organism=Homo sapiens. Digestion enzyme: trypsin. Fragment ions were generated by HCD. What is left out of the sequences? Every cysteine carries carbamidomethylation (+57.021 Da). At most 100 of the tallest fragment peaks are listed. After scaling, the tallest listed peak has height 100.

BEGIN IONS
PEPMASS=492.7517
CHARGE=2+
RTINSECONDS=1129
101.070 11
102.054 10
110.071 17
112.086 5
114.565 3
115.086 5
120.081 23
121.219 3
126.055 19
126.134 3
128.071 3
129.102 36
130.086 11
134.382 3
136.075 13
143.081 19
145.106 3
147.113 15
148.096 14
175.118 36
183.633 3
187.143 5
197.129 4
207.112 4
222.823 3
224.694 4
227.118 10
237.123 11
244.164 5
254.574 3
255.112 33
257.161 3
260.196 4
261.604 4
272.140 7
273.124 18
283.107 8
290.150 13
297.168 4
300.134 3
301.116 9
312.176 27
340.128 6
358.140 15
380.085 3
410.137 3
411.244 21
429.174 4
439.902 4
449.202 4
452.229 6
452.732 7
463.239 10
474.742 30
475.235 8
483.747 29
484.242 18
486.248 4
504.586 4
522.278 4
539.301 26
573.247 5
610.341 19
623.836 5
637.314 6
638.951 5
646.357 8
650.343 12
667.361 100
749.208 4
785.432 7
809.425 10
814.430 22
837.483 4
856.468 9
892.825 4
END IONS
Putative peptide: [Acetyl]-QFGAQVHR
Posterior probability: 99%
Molecular formula: C43H65N15O12 | Calculated monoisotopic mass: 983.4937 Da | Share of listed intensity explained: 49% | Taxon: Homo sapiens | Neutral mass: 983.489 Da | Residues whose order the peaks leave open: none
Peak annotations:
  667.36 y6
  175.12 y1
  483.75 precursor-18(2+)
  312.18 y2
  539.30 y4
  120.08 immonium F
  814.43 y7
  411.24 y3
  143.08 a1
  610.34 y5
  484.24 precursor-17(2+)
  110.07 immonium H
  358.14 b3-17
  290.15 a2
  101.07 immonium Q
  301.12 b2-17
  112.09 immonium R-17
  429.17 b4-17
  522.28 y4-17
  300.13 b2-18